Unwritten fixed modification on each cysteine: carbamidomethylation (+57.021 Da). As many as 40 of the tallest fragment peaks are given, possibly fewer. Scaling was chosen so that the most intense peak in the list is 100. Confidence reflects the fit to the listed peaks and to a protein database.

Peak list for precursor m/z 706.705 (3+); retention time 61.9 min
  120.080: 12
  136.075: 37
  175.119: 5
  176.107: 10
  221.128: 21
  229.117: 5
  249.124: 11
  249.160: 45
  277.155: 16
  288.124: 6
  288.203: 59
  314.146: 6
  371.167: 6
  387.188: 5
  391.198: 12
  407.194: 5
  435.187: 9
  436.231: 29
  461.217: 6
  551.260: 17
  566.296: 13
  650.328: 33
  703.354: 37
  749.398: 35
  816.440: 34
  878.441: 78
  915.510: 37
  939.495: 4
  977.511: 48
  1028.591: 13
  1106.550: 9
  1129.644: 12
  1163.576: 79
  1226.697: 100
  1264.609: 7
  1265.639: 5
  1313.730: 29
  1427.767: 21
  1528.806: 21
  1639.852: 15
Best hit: YLNAQTNSPTIVIHYDIR
Chance of being right: 99%
Formula: C95H148N26O29
Calculated monoisotopic mass: 2117.0906 Da
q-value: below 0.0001
Order not shown by the fragments: Y1-L2, A4-Q5, Y15-D16
Annotated peaks:
  120.080: 12 (?)
  136.075: 37 (immonium Y)
  175.119: 5 (y1)
  176.107: 10 (?)
  221.128: 21 (?)
  229.117: 5 (internal-DI)
  249.124: 11 (?)
  249.160: 45 (a2)
  277.155: 16 (b2)
  288.124: 6 (?)
  288.203: 59 (y2)
  314.146: 6 (internal-NAQ)
  371.167: 6 (?)
  387.188: 5 (?)
  391.198: 12 (b3)
  407.194: 5 (?)
  435.187: 9 (?)
  436.231: 29 (?)
  461.217: 6 (?)
  551.260: 17 (?)
  566.296: 13 (y4)
  650.328: 33 (?)
  703.354: 37 (y5)
  749.398: 35 (?)
  816.440: 34 (y6)
  878.441: 78 (?)
  915.510: 37 (y7)
  939.495: 4 (?)
  977.511: 48 (?)
  1028.591: 13 (y8)
  1106.550: 9 (?)
  1129.644: 12 (y9)
  1163.576: 79 (?)
  1226.697: 100 (y10)
  1264.609: 7 (?)
  1265.639: 5 (?)
  1313.730: 29 (y11)
  1427.767: 21 (y12)
  1528.806: 21 (y13)
  1639.852: 15 (y14-NH3)

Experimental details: The biological source of the sample is Staphylococcus aureus. Peptides were generated by digestion with trypsin. Instrument for these spectra: Orbitrap Fusion Lumos.